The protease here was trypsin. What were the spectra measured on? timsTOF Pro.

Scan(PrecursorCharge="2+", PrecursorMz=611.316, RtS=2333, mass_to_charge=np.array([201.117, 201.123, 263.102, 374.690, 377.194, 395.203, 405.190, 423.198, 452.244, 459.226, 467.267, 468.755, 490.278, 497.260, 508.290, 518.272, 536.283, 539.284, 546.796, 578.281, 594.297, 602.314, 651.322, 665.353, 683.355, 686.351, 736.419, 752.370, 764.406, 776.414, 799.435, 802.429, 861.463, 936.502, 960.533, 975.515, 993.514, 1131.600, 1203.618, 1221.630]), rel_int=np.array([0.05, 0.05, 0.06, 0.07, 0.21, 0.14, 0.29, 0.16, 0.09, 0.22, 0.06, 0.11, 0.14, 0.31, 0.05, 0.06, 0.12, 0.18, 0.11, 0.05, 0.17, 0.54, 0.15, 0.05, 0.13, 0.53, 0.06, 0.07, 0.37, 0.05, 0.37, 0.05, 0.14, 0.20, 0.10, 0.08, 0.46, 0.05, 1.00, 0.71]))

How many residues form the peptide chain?
11 amino acid residues.

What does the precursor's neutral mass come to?
Taking the proton mass 1.00728 off the m/z and then multiplying by 2 gives 1220.617 Da.

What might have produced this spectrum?
1) EVGHIFSFGTK (secure)

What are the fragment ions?
  1221.63 parent+
  602.31 parent-H2O++
  686.35 y6+
  993.51 y9+
  799.44 y7+
  497.26 y9++
  405.19 b4-H2O+
  459.23 b8++
  936.50 y8+
  539.28 y5+
  423.20 b4+
  395.20 a4+
  683.36 b6+
  536.28 b5+
  546.80 y10++
  468.76 y8++
  452.24 y4+
  975.52 y9-H2O+
  752.37 b7-H2O+
  518.27 b5-H2O+
  508.29 a5+
  201.12 a2+

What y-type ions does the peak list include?
y4, y5, y6, y7, y8, y9 and y10.

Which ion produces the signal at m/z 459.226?
m/z 459.226: b8++, the first 8 residues (EVGHIFSF), charge 2+.

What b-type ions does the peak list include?
b4, b5, b6 and b8.